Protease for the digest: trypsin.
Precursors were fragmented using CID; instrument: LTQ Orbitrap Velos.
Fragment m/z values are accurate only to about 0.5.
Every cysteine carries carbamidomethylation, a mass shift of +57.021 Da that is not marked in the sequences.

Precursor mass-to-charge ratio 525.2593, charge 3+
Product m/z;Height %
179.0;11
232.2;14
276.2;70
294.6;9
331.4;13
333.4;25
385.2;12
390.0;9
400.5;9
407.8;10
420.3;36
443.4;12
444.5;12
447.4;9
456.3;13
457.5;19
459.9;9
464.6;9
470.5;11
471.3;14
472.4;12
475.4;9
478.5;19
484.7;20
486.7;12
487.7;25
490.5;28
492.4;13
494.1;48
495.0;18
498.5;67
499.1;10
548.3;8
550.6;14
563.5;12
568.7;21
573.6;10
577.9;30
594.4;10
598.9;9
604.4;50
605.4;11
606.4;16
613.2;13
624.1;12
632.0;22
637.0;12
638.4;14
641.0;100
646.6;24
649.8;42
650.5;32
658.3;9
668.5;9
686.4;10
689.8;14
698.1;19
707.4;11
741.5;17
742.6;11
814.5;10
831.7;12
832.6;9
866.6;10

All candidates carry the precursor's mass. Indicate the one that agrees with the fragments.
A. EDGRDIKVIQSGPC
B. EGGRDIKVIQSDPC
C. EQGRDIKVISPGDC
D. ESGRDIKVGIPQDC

EDGRDIKVIQSGPC, labeled A. How many b and y ions does each candidate match? 15 for A, 8 for B, 8 for C and 10 for D.

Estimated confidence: near certain
Annotated peaks:
y1: 179.0
y2: 276.2
y3: 333.4
y4: 420.3
y5: 548.3
y11^2: 637.0
b6: 686.4
b7: 814.5
b7^2: 407.8
b8^2: 457.5
b10^2: 577.9
b12^2: 649.8
b12-18^2: 641.0